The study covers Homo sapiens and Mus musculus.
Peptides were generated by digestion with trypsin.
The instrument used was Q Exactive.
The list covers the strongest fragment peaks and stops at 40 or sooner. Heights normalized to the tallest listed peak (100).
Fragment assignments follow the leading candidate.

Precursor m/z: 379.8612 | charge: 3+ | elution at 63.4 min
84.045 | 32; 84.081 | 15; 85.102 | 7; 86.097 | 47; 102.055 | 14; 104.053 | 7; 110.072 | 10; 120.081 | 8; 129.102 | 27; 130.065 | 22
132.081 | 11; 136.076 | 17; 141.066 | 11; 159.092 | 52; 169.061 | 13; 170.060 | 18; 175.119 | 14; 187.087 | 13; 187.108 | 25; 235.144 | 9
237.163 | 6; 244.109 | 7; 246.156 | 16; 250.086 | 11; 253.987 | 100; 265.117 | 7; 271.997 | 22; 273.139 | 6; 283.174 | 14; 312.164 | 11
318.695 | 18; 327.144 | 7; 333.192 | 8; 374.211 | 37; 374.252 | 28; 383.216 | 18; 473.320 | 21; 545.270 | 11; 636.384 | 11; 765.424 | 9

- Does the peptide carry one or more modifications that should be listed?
  None to report.

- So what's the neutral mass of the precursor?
  1136.562 Da, obtained as 3 × (m/z − 1.00728).

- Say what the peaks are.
  175.119 is y1+ | 246.156 is y2+ | 374.252 is y3+ | 473.320 is y4+ | 237.163 is y4++ | 636.384 is y5+ | 318.695 is y5++ | 765.424 is y6+ | 383.216 is y6++ | 374.211 is y6-H2O++ | 169.061 is b2-H2O+ | 102.055 is a1+ | 84.045 is E-H2O immonium | 84.081 is K-NH3 immonium | 136.076 is Y immonium | 159.092 is W immonium

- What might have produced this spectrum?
  EGWEYVKAR
Estimated confidence: near certain, 99%
Competing matches: n/a

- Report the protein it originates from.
  MICOS complex subunit MIC13 (MICOS13, Q5XKP0, Homo sapiens), residues 108 to 116.